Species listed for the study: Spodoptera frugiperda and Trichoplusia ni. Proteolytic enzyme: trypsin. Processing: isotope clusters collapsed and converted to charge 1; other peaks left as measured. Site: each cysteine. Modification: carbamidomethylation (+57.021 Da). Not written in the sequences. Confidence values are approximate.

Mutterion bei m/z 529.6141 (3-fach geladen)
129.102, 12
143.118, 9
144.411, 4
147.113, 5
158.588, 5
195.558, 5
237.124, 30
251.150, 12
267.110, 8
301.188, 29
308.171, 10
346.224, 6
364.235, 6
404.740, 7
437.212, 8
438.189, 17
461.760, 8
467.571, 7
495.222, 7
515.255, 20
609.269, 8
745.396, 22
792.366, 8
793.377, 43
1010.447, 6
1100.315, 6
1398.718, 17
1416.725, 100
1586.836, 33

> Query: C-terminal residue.
It is lysine (K).

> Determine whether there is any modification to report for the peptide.
No modification to report.

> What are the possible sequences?
AVHELDNHEIKPGK (99%)

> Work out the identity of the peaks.
147.113 → y1+
301.188 → y3+
404.740 → y7++
461.760 → y8++
1416.725 → y12+
308.171 → b3+
437.212 → b4+
129.102 → y1-H2O+
1398.718 → y12-H2O+
143.118 → a2+
1586.836 → precursor+
267.110 → int. HE
495.222 → int. HELD